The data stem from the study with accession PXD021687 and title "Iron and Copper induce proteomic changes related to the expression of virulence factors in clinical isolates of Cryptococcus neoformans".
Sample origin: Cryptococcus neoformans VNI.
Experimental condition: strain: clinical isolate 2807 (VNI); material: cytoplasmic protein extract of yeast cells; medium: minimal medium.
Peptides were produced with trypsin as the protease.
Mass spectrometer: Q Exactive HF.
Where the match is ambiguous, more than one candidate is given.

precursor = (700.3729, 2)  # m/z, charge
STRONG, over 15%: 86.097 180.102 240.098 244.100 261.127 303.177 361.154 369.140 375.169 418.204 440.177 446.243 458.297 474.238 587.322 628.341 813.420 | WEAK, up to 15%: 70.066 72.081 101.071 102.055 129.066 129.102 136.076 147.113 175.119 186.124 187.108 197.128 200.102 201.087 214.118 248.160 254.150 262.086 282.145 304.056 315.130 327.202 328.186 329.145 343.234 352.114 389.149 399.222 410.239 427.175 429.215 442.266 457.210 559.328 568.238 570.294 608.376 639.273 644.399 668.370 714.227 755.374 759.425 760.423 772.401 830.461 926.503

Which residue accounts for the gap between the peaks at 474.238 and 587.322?
The residue mass of leucine or isoleucine (L/I) is 113.084, which matches the gap of 113.084.

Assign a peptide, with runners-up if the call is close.
IM[+15.9949]NVIGQPIDQR [0.99]

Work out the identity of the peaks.
ion	m/z
imm(P)	70.066
imm(V)	72.081
imm(L/I)	86.097
imm(Q)	101.071
y1	175.119
int(NV-CO)	186.124
b2-CH4SO	197.128
int(NV)	214.118
b2	261.127
int(M[+15.9949]N)	262.086
y2	303.177
int(NVI)	327.202
int(M[+15.9949]NV)	361.154
b3	375.169
b4-CH4SO	410.239
y3	418.204
a4	446.243
b4-NH3	457.210
b4	474.238
a5	559.328
b5-NH3	570.294
b5	587.322
y5	628.341
parent-CH4SO^2+	668.370
b7-NH3	755.374
b7	772.401
y7	813.420
y8	926.503

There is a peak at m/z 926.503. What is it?
The annotation at m/z 926.503 is y8, which stands for the last 8 residues (IGQPIDQR), charge 1+.

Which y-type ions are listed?
y1, y2, y3, y5, y7 and y8.

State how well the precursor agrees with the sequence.
The calculated m/z equals 700.3717; accordingly, the error equals +1.7 ppm.